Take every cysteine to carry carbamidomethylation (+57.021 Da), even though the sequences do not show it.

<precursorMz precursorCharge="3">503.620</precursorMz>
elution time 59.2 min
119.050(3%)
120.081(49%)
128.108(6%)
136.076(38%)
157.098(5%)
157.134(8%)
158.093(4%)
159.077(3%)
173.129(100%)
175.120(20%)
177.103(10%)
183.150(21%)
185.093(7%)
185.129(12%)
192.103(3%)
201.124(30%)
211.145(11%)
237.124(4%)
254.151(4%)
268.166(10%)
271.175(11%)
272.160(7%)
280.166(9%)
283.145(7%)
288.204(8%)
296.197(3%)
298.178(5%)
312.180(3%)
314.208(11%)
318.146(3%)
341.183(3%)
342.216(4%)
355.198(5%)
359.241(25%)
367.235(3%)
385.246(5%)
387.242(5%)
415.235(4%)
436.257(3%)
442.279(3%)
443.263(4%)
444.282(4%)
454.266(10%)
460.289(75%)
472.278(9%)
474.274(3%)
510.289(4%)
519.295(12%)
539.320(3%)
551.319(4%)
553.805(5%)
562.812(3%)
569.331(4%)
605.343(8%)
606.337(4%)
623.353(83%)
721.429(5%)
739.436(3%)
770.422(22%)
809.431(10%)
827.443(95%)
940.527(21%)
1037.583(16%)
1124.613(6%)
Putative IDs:
* SILASPLGFYTALR (high, 90%)
Mods: none; Molecular formula: C71H113N17O19; Monoisotopic mass: 1507.8399 Da; Backbone bonds with an ion: 12 of 13; Protein match: Transforming growth factor beta activator LRRC32 (LRRC32, Q14392); Species: Homo sapiens; Measured neutral mass: 1507.838 Da; Stretches of unproven order: S1-I2
Peak annotations:
119.050(3%) (?)
120.081(49%) (immonium F)
128.108(6%) (?)
136.076(38%) (immonium Y)
157.098(5%) (int. SP-CO)
157.134(8%) (int. LA-CO)
158.093(4%) (y1-NH3)
159.077(3%) (int. AS)
173.129(100%) (a2)
175.120(20%) (y1)
177.103(10%) (?)
183.150(21%) (int. PL-CO)
185.093(7%) (int. SP)
185.129(12%) (int. LA)
192.103(3%) (?)
201.124(30%) (b2)
211.145(11%) (int. PL)
237.124(4%) (?)
254.151(4%) (int. LAS-H2O)
268.166(10%) (int. PLG)
271.175(11%) (y2-NH3)
272.160(7%) (int. LAS)
280.166(9%) (int. SPL-H2O)
283.145(7%) (?)
288.204(8%) (y2)
296.197(3%) (b3-H2O)
298.178(5%) (int. SPL)
312.180(3%) (y5 2+)
314.208(11%) (b3)
318.146(3%) (?)
341.183(3%) (?)
342.216(4%) (y3-NH3)
355.198(5%) (int. SPLG)
359.241(25%) (y3)
367.235(3%) (b4-H2O)
385.246(5%) (b4)
387.242(5%) (?)
415.235(4%) (int. PLGF)
436.257(3%) (?)
442.279(3%) (y4-H2O)
443.263(4%) (y4-NH3)
444.282(4%) (a5)
454.266(10%) (b5-H2O)
460.289(75%) (y4)
472.278(9%) (b5)
474.274(3%) (?)
510.289(4%) (y9-H2O 2+)
519.295(12%) (y9 2+)
539.320(3%) (?)
551.319(4%) (b6-H2O)
553.805(5%) (y10-H2O 2+)
562.812(3%) (y10 2+)
569.331(4%) (b6)
605.343(8%) (y5-H2O)
606.337(4%) (?)
623.353(83%) (y5)
721.429(5%) (b8-H2O)
739.436(3%) (b8)
770.422(22%) (y6)
809.431(10%) (y7-H2O)
827.443(95%) (y7)
940.527(21%) (y8)
1037.583(16%) (y9)
1124.613(6%) (y10)

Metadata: Material from Homo sapiens was analysed. The digest was prepared with trypsin. Precursor fragmentation: HCD.